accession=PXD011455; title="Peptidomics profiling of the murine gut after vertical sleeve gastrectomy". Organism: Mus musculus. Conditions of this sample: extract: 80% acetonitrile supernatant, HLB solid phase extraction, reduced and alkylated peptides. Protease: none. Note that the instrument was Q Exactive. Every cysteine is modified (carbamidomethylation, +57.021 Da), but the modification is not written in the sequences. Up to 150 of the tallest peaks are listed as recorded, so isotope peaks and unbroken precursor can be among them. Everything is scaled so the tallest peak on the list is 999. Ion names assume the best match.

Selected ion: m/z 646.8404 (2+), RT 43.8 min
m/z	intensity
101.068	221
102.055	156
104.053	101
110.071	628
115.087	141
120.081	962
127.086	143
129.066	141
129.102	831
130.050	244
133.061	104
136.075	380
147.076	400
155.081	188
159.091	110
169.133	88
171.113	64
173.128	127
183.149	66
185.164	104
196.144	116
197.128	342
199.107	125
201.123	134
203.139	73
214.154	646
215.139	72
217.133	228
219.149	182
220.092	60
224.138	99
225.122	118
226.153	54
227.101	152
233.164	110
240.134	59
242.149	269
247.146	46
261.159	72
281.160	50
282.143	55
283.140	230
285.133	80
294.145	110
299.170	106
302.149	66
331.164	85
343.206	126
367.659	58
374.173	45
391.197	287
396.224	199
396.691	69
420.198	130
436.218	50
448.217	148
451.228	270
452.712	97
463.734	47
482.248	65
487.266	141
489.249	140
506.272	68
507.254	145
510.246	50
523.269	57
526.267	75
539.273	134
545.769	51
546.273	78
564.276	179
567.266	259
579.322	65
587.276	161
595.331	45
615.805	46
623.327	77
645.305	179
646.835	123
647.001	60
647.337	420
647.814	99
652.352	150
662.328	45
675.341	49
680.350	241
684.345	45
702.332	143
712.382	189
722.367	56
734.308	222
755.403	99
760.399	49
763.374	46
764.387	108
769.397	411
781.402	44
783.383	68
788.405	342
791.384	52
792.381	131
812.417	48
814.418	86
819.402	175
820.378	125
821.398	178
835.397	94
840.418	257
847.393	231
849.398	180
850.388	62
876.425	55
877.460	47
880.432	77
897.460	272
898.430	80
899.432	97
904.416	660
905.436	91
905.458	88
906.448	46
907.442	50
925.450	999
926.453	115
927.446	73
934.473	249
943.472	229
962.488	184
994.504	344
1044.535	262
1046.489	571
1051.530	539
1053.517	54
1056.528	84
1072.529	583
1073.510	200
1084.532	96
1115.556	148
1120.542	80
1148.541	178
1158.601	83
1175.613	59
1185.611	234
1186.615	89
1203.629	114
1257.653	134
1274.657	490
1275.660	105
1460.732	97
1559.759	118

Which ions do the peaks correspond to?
[(203.14, "y2 +IA"), (487.27, "y4 +HF"), (712.38, "y6 +PQ"), (769.40, "y7 +G"), (897.46, "y8 +Q"), (994.50, "y9 +P"), (1051.53, "y10 +G"), (526.27, "y10(2+)"), (242.15, "b2 +QL"), (299.17, "b3 +G"), (396.22, "b4 +P"), (943.47, "b9"), (545.77, "b10(2+) +F"), (1203.63, "b11 +I"), (880.43, "y8-17"), (489.25, "y9-17(2+)"), (224.14, "b2-18"), (225.12, "b2-17"), (281.16, "b3-18"), (282.14, "b3-17"), (506.27, "b5-18"), (507.25, "b5-17"), (564.28, "b6-17"), (788.41, "b8-18"), (1072.53, "b10-18"), (1073.51, "b10-17"), (1185.61, "b11-18"), (214.15, "a2"), (283.14, "GPQ internal"), (420.20, "GPQH internal"), (510.25, "PQHF internal"), (623.33, "PQHFI internal"), (645.31, "PQGPQH internal"), (110.07, "imm. H"), (120.08, "imm. F"), (1186.62, "b11-18+i")]

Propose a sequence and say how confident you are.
{"QLGPQGPQHFIA": "99%"}

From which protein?
Gastrin (Gast, P48757), residues 59 to 70.

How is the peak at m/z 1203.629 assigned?
The annotation at m/z 1203.629 is b11, which stands for the first 11 residues (QLGPQGPQHFI), charge 1+.

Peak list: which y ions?
y2, y4, y6, y7, y8, y9 and y10.

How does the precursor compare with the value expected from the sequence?
m/z (calc) = 646.8409; error = -0.8 ppm.